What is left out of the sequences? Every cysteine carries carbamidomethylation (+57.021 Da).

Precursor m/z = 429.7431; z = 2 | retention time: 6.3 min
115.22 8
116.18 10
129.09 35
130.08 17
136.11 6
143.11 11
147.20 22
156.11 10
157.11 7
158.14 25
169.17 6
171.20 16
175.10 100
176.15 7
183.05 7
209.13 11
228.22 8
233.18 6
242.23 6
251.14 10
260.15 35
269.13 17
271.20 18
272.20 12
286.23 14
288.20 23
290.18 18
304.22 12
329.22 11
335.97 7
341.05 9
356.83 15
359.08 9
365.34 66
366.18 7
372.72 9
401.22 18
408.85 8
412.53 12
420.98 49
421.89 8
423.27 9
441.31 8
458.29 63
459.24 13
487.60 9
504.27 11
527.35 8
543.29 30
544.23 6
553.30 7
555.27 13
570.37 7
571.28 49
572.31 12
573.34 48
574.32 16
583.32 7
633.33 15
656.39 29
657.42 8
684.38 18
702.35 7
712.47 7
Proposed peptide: ERDGILR
How sure: 60%
Runners-up: ERDVALR [40%]
Different peptides fit this precursor.
Assigned peaks for the first candidate:
158.14  y(1)-NH3
175.10  y(1)
269.13  b(2)-NH3
271.20  y(2)-NH3
286.23  b(2)
288.20  y(2)
365.34  y(6) 2+
401.22  b(3) or y(3)
420.98  prec-H2O 2+
458.29  y(4)
459.24  y(4) M+1
553.30  b(5)-H2O
571.28  b(5)
572.31  b(5) M+1
573.34  y(5)
574.32  y(5) M+1
656.39  a(6)
684.38  b(6)
712.47  y(6)-NH3

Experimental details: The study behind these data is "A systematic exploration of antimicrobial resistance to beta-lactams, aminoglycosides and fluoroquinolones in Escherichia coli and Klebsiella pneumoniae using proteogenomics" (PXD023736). The biological source of the sample is Escherichia coli. Sample details: material: cell pellet; medium: Mueller-Hinton II broth; time: overnight culture. The peptides result from digestion with trypsin. Spectra were recorded on Orbitrap Fusion Lumos using HCD fragmentation. Low-resolution MS/MS; allow 0.5 m/z on fragment masses.